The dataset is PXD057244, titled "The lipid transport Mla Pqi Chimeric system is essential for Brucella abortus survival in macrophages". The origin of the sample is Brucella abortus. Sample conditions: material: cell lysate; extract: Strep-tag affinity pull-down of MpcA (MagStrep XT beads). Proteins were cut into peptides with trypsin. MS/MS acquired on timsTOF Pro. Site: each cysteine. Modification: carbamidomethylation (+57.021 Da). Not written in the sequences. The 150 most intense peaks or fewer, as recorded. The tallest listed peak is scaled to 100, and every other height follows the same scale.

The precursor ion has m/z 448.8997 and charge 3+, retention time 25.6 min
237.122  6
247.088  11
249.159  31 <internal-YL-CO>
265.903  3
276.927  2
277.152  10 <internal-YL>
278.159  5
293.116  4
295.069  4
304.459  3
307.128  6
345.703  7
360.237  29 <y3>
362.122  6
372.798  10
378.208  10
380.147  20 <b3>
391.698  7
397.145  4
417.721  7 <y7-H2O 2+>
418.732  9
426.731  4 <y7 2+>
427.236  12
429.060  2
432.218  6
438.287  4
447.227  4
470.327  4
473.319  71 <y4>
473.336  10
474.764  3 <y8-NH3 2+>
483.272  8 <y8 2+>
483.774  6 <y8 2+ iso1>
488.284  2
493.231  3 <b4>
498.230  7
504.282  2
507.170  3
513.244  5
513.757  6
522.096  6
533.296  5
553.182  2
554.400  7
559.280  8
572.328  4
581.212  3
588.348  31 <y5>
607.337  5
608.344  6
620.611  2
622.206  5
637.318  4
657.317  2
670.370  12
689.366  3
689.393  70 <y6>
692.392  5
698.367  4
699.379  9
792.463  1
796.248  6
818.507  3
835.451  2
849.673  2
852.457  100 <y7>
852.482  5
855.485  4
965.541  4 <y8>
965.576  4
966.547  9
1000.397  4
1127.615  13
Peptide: SEYLYTDLGKR [99%]
PTMs: none
Molecular formula: C60H93N15O20
Theoretical neutral mass: 1343.6721 Da
Mass error: +3.8 ppm
Share of listed intensity explained: 56%
Cleavages seen: 6 of 10
Protein match: Omp31-1, outer membrane protein, 31 kDa (omp31-1, F8WJS1)
Protein's organism: Brucella abortus
Measured neutral mass: 1343.677 Da